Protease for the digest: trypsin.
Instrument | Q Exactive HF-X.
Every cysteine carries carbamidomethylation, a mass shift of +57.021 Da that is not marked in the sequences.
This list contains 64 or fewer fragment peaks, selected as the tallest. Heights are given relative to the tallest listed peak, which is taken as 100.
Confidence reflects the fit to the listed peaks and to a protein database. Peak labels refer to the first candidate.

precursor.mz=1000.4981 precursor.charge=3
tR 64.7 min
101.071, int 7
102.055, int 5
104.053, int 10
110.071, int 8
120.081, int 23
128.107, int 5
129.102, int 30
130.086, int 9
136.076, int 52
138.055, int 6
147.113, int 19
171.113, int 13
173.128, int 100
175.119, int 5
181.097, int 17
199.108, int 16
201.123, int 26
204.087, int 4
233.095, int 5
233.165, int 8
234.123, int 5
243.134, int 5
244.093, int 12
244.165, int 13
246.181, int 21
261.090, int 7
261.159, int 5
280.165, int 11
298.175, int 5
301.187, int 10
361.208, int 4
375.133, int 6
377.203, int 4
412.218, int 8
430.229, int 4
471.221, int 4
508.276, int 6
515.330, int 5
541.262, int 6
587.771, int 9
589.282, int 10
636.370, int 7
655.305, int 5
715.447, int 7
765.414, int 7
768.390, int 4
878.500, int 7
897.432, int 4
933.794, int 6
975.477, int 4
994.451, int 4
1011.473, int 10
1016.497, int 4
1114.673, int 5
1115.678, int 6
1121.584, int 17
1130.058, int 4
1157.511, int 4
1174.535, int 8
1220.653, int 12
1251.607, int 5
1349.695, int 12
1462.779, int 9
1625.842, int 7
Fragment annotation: [(147.113, "y1"), (246.181, "y2"), (361.208, "y3"), (508.276, "y4"), (636.370, "y5"), (765.414, "y6"), (878.500, "y7"), (1121.584, "y9"), (1220.653, "y10"), (1349.695, "y11"), (1462.779, "y12"), (1625.842, "y13"), (1016.497, "y16++"), (1130.058, "y18++"), (1251.607, "y20++"), (933.794, "y23+++"), (201.123, "b2"), (298.175, "b3"), (129.102, "y1-H2O"), (130.086, "y1-NH3"), (280.165, "b3-H2O"), (173.128, "a2"), (171.113, "internal-PT-CO"), (181.097, "internal-PT-H2O"), (199.108, "internal-PT"), (243.134, "internal-LE"), (244.093, "internal-NE"), (412.218, "internal-PTVN"), (471.221, "internal-NENL"), (541.262, "internal-PTVNE"), (655.305, "internal-PTVNEN"), (102.055, "immonium E"), (120.081, "immonium F"), (136.076, "immonium Y")]
Likeliest peptide: SIPTVNENLENYYLEVNELEKFDVK (99%)
PTMs: none; Precursor error: -2.9 ppm; Share of listed intensity explained: 72%; Cleavages seen: 17 of 24; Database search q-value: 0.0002; Neutral mass: 2998.472 Da